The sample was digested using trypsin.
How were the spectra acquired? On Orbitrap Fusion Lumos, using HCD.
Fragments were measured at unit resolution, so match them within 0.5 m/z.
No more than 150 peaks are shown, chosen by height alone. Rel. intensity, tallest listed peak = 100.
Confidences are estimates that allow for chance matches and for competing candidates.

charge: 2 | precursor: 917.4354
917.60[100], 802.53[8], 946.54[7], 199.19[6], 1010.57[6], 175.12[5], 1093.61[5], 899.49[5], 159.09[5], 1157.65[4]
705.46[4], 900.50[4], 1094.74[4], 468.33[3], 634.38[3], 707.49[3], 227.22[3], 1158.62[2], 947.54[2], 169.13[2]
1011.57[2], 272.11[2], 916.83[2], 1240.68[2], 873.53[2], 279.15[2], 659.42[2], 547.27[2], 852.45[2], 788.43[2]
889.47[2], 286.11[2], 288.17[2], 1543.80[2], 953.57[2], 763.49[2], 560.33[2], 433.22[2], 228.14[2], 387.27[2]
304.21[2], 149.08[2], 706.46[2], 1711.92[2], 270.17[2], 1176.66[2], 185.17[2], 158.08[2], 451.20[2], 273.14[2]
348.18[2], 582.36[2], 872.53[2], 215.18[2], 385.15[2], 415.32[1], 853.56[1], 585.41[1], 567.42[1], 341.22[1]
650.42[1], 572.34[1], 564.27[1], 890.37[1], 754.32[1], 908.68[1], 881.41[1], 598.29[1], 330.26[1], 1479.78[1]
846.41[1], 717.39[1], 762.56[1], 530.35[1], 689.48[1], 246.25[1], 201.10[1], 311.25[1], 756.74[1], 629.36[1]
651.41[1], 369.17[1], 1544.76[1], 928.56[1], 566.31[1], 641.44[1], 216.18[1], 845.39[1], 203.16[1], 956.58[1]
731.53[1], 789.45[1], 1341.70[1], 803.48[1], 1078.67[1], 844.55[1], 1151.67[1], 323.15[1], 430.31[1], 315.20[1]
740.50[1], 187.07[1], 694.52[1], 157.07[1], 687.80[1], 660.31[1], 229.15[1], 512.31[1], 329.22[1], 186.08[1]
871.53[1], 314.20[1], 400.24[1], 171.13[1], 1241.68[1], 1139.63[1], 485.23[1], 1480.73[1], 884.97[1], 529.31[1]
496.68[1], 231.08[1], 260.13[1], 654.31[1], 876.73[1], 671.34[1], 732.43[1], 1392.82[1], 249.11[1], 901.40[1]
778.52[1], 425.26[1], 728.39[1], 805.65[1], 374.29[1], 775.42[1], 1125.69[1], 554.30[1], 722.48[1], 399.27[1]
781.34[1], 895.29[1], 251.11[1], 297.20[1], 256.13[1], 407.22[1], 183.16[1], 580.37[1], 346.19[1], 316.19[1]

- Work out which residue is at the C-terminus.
  Arginine (R).

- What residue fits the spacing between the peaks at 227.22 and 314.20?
  The separation is 86.98, consistent with serine (S) at residue mass 87.03.

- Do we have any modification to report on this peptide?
  Yes, record oxidation on M6, oxidation on M10 and carbamidomethylation on C13.

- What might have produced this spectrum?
  1) LLSDTM[Oxidation]FGTM[Oxidation]ASC[Carbamidomethyl]VIR - 99%

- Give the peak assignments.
  175.12 y1 | 199.19 a2 | 227.22 b2 | 288.17 y2 | 314.20 b3 | 387.27 y3 | 512.31 b5-H2O | 529.31 y4-H2O | 530.35 b5 | 547.27 y4 | 634.38 y5 | 659.42 b6-H2O | 705.46 y6 | 706.46 y6 iso1 | 852.45 y7 | 881.41 b8 | 908.68 parent-H2O 2+ | 953.57 y8 | 1010.57 y9 | 1011.57 y9 iso1 | 1139.63 y10-H2O | 1157.65 y10 | 1158.62 y10 iso1

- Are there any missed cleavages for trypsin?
  Zero missed sites.

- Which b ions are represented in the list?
  b2, b3, b5 and b8.

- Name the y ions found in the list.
  y1, y2, y3, y4, y5, y6, y7, y8, y9 and y10.